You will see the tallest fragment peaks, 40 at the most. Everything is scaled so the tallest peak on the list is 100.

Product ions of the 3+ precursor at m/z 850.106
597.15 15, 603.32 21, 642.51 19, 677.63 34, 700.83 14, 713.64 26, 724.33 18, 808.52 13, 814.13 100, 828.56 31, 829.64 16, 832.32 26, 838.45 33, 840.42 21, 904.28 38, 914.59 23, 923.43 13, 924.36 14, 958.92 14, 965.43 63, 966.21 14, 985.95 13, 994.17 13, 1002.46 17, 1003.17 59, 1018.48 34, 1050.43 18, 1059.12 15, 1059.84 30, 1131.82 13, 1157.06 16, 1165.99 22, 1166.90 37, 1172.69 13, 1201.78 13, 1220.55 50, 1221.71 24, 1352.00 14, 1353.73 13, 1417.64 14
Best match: GNFILSAGVDKTTIIW[Trp->Kynurenin]DAHTGEAK
Est. probability: 0.85
Calculated mass: 2547.2969 Da
From protein: F-box-like/WD repeat-containing protein TBL1XR1 (TBL1XR1, Q9BZK7)
Residues: 278-301
Order taken from the database: G1-I4, S6-A7, G8-K11, T12-I14, H19-A23
Fragment matches:
597.15 15 ?, 603.32 21 ?, 642.51 19 y6, 677.63 34 ?, 700.83 14 ?, 713.64 26 y7, 724.33 18 y13++, 808.52 13 ?, 814.13 100 ?, 828.56 31 y8, 829.64 16 y8 isotope, 832.32 26 ?, 838.45 33 ?, 840.42 21 ?, 904.28 38 ?, 914.59 23 ?, 923.43 13 y17++, 924.36 14 ?, 958.92 14 ?, 965.43 63 ?, 966.21 14 ?, 985.95 13 ?, 994.17 13 ?, 1002.46 17 y19++, 1003.17 59 ?, 1018.48 34 y9, 1050.43 18 y20-H2O++, 1059.12 15 y20++, 1059.84 30 ?, 1131.82 13 y10, 1157.06 16 ?, 1165.99 22 ?, 1166.90 37 ?, 1172.69 13 ?, 1201.78 13 b23++, 1220.55 50 ?, 1221.71 24 ?, 1352.00 14 ?, 1353.73 13 ?, 1417.64 14 ?

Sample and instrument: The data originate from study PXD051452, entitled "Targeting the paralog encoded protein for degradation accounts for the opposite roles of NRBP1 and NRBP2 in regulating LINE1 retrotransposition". The sample material stems from Homo sapiens. Recorded for this sample: strain: MCF-7; material: cells; extract: immunoprecipitate, in-gel trypsin digest. Enzymatic digestion was performed using trypsin. The fragment scans are low resolution (about ±0.5 m/z).